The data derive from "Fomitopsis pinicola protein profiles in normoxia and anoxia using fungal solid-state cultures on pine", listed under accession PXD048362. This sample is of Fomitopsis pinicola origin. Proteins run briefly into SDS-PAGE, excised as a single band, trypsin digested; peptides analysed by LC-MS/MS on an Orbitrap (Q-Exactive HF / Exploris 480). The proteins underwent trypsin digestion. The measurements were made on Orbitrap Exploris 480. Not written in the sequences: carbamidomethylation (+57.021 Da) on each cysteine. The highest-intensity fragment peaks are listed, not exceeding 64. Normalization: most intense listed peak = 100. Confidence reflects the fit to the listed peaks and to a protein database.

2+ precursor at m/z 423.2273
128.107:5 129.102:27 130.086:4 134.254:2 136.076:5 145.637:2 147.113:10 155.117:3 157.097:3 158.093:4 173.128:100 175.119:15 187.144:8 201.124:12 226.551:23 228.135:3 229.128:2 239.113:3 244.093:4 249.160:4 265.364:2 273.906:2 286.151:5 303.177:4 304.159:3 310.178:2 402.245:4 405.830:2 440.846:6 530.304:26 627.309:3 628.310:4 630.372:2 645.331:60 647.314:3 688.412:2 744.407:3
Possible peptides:
  TVDGAVGAR [confident]
PTMs: none; Chemical formula: C34H60N12O13; Calculated mass: 844.4403 Da; Mass error: -0.3 ppm; Cleavages seen: 5 of 8; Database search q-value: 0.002; Residues the ladder does not order: T1-V2, G4-A5, G7-A8
What each peak is: 129.102 internal VG-28, 157.097 internal VG, 158.093 y1-17, 173.128 a2, 175.119 y1, 201.124 b2, 228.135 internal GAV, 229.128 y2-17, 244.093 internal DGA, 286.151 y3-17, 303.177 y3, 402.245 y4, 530.304 y6, 628.310 y7-17, 645.331 y7